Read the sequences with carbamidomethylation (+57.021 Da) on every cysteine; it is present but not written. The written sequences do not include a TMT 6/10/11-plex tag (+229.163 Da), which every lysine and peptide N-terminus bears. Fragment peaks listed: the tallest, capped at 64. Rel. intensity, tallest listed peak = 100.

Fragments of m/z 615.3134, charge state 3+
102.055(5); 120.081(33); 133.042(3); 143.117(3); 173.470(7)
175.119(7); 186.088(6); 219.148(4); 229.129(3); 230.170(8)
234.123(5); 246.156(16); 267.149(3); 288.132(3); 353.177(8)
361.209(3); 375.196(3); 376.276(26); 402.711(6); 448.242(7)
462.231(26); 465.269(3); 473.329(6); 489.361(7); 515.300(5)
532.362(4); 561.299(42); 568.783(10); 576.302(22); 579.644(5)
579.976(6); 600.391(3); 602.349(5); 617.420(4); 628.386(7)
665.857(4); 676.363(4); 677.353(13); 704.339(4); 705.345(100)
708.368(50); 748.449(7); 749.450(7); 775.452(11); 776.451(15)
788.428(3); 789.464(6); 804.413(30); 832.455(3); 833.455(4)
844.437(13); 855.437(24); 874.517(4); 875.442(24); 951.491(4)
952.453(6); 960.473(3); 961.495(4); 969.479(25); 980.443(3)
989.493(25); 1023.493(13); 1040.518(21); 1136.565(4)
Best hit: MSQEVANFFVSEAR
ID confidence: 99%
Chemical formula: C78[13C]4H127N20[15N]O25S
Theoretical neutral mass: 1842.9137 Da
Matched intensity: 70%
Bonds covered: 13 of 13
Source protein: folate gamma-glutamyl hydrolase (CHLRE_06g275050v5, A8HVE0)
Residues: 310-323
Protein's organism: Chlamydomonas reinhardtii
Precursor neutral mass: 1842.918 Da
Stretches of unproven order: none
Peak identities: 175.119 is y1, 246.156 is y2, 375.196 is y3, 462.231 is y4, 561.299 is y5, 708.368 is y6, 855.437 is y7, 969.479 is y8, 1040.518 is y9, 361.209 is b1, 448.242 is b2, 576.302 is b3, 705.345 is b4, 804.413 is b5, 875.442 is b6, 989.493 is b7, 1136.565 is b8, 229.129 is y2-NH3, 952.453 is y8-NH3, 1023.493 is y9-NH3, 677.353 is a4, 961.495 is a7, 186.088 is int AN, 102.055 is imm E, 120.081 is imm F, 230.170 is intact tag

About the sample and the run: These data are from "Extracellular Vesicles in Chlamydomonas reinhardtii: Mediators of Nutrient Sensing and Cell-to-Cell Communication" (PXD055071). In terms of species, the sample is from Chlamydomonas reinhardtii. Sample details: material: extracellular vesicles from culture medium. The sample was digested using trypsin. The mass spectrometer used was Orbitrap Fusion, with HCD as the fragmentation method.